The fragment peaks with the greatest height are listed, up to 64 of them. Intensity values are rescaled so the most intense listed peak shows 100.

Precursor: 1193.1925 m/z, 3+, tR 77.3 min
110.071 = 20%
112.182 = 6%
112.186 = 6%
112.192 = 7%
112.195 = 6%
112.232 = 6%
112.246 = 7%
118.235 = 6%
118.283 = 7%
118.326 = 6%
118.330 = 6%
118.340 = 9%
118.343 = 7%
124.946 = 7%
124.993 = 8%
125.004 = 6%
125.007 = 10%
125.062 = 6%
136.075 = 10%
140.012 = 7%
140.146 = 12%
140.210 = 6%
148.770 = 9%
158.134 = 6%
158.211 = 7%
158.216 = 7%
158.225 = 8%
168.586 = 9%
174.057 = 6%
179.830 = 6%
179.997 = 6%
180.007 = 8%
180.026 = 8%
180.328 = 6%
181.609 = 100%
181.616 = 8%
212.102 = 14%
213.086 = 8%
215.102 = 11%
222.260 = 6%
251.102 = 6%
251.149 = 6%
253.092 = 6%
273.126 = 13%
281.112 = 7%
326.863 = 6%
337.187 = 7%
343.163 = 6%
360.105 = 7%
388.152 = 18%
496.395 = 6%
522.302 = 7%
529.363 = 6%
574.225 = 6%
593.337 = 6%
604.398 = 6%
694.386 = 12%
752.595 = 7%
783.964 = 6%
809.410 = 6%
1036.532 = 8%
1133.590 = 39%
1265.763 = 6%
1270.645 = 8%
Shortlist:
* (ac)-MVDYSVWDHIEVSDDEDETHPNIDTASLFR: highly likely, 90%
Modified residues: acetylation on the N-terminus | Theoretical neutral mass: 3576.5627 Da | Mass error: -2.0 ppm | Bond coverage: 10 of 29 | Protein: Hsp90 co-chaperone Cdc37 (CDC37, Q16543) | Location: 1-30 | Species: Homo sapiens | Order not fixed by the main ion series: Y4-T19, N22-I23, S27-R30
Annotated peaks: 1133.590 is y10+; 110.071 is imm. H; 388.152 is b3+; 273.126 is b2+; 694.386 is y6+; 136.075 is imm. Y; 1270.645 is y11+; 1036.532 is y9+; 522.302 is y4+; 360.105 is int. DDE; 174.057 is b1+; 809.410 is y7+; 593.337 is y5+; 343.163 is int. NID

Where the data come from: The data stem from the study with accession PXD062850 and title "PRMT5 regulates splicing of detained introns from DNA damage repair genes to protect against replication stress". Material from Homo sapiens was analysed. Recorded for this sample: material: Merkel cell carcinoma cells. Digestion of the proteins employed trypsin. Peptides were fragmented with HCD and the spectra were recorded on Orbitrap Eclipse.